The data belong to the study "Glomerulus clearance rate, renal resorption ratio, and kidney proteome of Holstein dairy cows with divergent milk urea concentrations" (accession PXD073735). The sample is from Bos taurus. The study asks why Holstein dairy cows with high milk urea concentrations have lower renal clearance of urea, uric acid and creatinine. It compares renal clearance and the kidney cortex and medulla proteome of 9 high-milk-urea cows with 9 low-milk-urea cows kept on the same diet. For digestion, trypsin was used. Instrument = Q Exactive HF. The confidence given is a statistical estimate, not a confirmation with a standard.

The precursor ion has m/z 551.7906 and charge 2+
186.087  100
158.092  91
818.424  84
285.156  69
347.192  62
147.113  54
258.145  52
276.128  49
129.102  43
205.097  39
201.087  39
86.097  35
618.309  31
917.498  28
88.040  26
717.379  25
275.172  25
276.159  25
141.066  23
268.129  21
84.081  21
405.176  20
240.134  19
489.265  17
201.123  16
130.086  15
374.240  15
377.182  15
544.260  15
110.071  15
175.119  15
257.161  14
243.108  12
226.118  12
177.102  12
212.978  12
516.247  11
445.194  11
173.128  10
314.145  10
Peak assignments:
147.113  y(1) +K
275.172  y(2) +Q
374.240  y(3) +V
489.265  y(4) +D
618.309  y(5) +E
717.379  y(6) +V
818.424  y(7) +T
917.498  y(8) +V
186.087  b(2) +NA
285.156  b(3) +V
129.102  y(1)-18
130.086  y(1)-17
258.145  y(2)-17
268.129  b(3)-17
158.092  a(2)
257.161  a(3)
173.128  internal-VT-28
201.123  internal-VT
445.194  internal-TVED
84.081  immonium K-17
88.040  immonium D
Interpretation: NAVTVEDVQK, secure, 99%
PTMs: none
Calculated mass: 1101.5666 Da
Error: +0.0 ppm
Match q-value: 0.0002
Protein: Phosphoserine aminotransferase (PSAT1, A0A3S5ZPF7)
Measured neutral mass: 1101.567 Da
Residues the ladder does not order: N1-A2